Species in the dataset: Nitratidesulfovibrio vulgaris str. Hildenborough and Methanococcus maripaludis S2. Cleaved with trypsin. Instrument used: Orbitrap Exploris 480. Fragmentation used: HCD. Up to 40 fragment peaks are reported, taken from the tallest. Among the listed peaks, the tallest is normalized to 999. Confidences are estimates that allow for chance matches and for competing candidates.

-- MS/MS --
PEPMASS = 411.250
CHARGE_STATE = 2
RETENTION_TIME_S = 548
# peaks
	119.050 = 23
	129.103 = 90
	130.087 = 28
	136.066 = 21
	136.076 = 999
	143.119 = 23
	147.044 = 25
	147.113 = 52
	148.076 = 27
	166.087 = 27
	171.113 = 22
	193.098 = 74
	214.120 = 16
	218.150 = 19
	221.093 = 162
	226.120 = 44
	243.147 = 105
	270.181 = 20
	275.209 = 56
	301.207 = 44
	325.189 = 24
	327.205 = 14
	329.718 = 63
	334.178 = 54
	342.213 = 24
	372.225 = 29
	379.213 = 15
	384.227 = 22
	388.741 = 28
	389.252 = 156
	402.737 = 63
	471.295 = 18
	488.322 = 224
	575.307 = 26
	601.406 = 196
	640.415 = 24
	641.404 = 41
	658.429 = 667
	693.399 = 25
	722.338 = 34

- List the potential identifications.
  YGLVNKK, probability 99%

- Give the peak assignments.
  Y immonium at 136.076; y(6)+ at 658.429; y(4)+ at 488.322; y(5)+ at 601.406; b(2)+ at 221.093; y(3)+ at 389.252; int. NK at 243.147; y(1)-H2O+ at 129.103; a(2)+ at 193.098; prec-NH3++ at 402.737; y(6)++ at 329.718; y(2)+ at 275.209; b(3)+ at 334.178; y(1)+ at 147.113; y(5)++ at 301.207; y(6)-NH3+ at 641.404; y(3)-NH3+ at 372.225; y(1)-NH3+ at 130.087; int. VNK at 342.213; int. GL-CO at 143.119; int. GLVN at 384.227; int. GL at 171.113; int. GLV at 270.181; y(4)-NH3+ at 471.295; int. VN at 214.120; int. LVN at 327.205

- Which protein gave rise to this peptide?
  Small ribosomal subunit protein uS4 (rps4, Q6LXN0, Methanococcus maripaludis), residues 33 to 39.

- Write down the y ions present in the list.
  y1, y2, y3, y4, y5 and y6.